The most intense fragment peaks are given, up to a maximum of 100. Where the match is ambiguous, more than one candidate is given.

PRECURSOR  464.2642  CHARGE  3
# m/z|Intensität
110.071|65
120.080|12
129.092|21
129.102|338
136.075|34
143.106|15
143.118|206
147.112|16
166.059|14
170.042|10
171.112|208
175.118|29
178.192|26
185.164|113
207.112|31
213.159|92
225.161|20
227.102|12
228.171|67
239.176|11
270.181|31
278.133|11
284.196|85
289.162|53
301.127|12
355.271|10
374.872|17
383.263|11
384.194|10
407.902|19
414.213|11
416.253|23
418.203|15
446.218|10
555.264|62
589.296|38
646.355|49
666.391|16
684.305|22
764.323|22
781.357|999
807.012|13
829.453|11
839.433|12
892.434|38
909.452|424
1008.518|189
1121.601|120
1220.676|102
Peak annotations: 110.071 immonium H, 143.118 a2, 171.112 b2, 175.118 y1, 185.164 int. VL-CO, 213.159 int. VL, 227.102 int. PE, 228.171 int. VK, 270.181 b3, 278.133 y4++, 284.196 int. AVL, 289.162 y2, 355.271 a4, 383.263 b4, 418.203 y3, 446.218 y7-H2O++, 555.264 y4, 646.355 y11++, 684.305 y5, 764.323 y6-NH3, 781.357 y6, 892.434 y7-NH3, 909.452 y7, 1008.518 y8, 1121.601 y9, 1220.676 y10
Candidates: {"VAVLVKPEHENR": "99%"}
Error: -1.5 ppm
Share of listed intensity explained: 81%
Observed mass: 1389.771 Da
Order not fixed by the main ion series: none

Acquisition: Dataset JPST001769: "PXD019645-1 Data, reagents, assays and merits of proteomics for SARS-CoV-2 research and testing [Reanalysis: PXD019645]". Proteolysis was carried out with trypsin. Measurements were performed with Orbitrap Fusion Lumos as the instrument.